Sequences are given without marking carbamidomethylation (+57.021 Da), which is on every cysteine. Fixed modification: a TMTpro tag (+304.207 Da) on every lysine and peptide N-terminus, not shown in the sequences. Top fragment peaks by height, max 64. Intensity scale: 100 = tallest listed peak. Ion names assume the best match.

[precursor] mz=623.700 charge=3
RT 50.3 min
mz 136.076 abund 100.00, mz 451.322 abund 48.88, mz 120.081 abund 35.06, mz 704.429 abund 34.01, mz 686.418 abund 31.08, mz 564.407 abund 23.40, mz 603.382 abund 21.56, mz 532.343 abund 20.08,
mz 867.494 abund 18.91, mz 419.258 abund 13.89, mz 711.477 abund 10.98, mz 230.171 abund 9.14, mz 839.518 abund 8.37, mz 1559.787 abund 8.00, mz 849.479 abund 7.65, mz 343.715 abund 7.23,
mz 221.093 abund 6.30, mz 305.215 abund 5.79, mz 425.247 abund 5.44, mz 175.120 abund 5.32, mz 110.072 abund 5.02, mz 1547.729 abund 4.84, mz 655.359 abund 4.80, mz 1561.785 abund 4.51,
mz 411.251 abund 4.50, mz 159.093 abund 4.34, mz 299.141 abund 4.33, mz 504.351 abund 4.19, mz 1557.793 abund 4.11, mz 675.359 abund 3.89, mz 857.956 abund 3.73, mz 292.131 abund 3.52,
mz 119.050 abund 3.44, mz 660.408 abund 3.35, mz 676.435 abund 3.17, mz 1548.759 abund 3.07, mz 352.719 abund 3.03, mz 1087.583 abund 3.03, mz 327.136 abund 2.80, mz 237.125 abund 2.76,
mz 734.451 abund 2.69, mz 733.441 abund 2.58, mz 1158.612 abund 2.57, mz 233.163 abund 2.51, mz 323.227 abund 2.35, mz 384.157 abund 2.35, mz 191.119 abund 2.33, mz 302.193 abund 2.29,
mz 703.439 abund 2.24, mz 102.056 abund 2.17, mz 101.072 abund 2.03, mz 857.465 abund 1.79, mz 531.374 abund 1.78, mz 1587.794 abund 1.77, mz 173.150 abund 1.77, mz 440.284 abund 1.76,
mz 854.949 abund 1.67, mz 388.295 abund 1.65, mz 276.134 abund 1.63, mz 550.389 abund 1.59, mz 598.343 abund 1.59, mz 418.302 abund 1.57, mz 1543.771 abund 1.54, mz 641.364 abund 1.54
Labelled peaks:
  451.32 y1
  564.41 y2
  711.48 y3
  419.26 b1
  532.34 b2
  603.38 b3
  704.43 b4
  867.49 b5
  1087.58 b7
  1158.61 b8
  686.42 b4-H2O
  849.48 b5-H2O
  504.35 a2
  676.44 a4
  221.09 internal-YG
  276.13 internal-GAF
  292.13 internal-YGA
  299.14 internal-YY-CO
  327.14 internal-YY
  384.16 internal-YYG
  120.08 F immonium
  136.08 Y immonium
  305.22 tag ion
Best candidate: NIATYYGAFIK
Chance of being right: 0.99
Calculated mass: 1868.0693 Da; Share of listed intensity explained: 74%; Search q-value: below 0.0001; Measured neutral mass: 1868.078 Da; Stretches of unproven order: Y6-G7

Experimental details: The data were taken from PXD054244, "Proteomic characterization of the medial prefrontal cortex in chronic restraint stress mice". Taxon: Mus musculus. Recorded for this sample: material: medial prefrontal cortex. Protease used: trypsin. What were the spectra measured on? Orbitrap Fusion Lumos.